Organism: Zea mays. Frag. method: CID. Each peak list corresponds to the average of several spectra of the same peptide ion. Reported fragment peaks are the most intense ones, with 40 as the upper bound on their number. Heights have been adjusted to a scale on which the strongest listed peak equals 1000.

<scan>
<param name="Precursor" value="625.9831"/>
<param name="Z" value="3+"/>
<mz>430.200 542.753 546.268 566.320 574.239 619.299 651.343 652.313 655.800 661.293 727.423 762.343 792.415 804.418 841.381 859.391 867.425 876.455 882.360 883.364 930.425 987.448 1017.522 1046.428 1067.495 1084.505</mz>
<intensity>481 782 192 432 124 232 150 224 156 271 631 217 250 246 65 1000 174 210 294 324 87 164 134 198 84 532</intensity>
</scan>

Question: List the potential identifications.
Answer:
- AAPVLNPEPGAPTDWQGR - 0.99

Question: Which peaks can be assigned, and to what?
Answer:
430.200: y7++
542.753: y10++
546.268: y4
566.320: b6
655.800: y12++
661.293: y5
762.343: y6
792.415: b8
841.381: y7-H2O
859.391: y7
867.425: y16++
930.425: y8
987.448: y9
1017.522: b11
1084.505: y10

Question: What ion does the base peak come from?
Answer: The peak at m/z 859.391 is y7: the last 7 residues (PTDWQGR), charge 1+.

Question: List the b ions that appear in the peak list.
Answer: b6, b8 and b11.

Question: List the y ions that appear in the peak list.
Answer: y4, y5, y6, y7, y8, y9, y10, y12 and y16.